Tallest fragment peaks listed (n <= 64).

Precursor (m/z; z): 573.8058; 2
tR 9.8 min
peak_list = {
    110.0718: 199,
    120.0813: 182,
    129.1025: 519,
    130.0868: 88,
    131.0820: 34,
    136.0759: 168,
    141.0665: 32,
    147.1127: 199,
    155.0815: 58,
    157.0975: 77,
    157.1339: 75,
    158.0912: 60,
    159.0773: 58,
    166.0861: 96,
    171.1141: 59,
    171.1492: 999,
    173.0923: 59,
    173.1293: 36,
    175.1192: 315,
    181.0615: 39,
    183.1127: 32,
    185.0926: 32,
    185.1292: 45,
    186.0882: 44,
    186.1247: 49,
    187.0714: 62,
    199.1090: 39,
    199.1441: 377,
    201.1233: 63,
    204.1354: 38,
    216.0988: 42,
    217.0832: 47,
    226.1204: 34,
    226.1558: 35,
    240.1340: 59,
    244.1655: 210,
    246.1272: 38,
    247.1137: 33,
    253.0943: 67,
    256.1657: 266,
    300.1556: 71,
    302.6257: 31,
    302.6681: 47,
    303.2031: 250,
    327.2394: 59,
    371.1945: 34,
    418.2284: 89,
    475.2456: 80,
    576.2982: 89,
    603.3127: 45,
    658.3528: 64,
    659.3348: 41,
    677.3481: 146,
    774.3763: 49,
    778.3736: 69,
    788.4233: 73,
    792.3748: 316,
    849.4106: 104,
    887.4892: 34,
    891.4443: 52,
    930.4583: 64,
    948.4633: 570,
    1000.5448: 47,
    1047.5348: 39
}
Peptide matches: {"VVGVDTTGDGVK": "99%"}
PTMs: none
Calculated mass: 1145.5928 Da
Error: +3.7 ppm
Explained intensity: 59%
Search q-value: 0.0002
Source protein: Dihydrolipoyl dehydrogenase (LOC100823154, I1HF32)
Protein's organism: Brachypodium distachyon
Neutral mass: 1145.597 Da
Order not shown by the fragments: T7-G8, G10-V11
Fragment ions:
mz,ion
147.1127,y1+
303.2031,y3+
418.2284,y4+
576.2982,y6+
677.3481,y7+
792.3748,y8+
891.4443,y9+
948.4633,y10+
1047.5348,y11+
199.1441,b2+
256.1657,b3+
129.1025,y1-H2O+
130.0868,y1-NH3+
659.3348,y7-H2O+
930.4583,y10-H2O+
171.1492,a2+
131.0820,TG-CO internal
141.0665,TG-H2O internal
157.0975,VG internal
159.0773,TG internal
217.0832,DT internal
371.1945,VGVD internal

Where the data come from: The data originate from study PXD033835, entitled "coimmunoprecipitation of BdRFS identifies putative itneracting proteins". Derived from Brachypodium distachyon. Experimental condition: material: leaf; health: healthy; extract: co-immunoprecipitation eluate, in-gel trypsin digest. The peptides come from proteins digested with trypsin. Fragmentation by HCD; spectra measured on Q Exactive HF.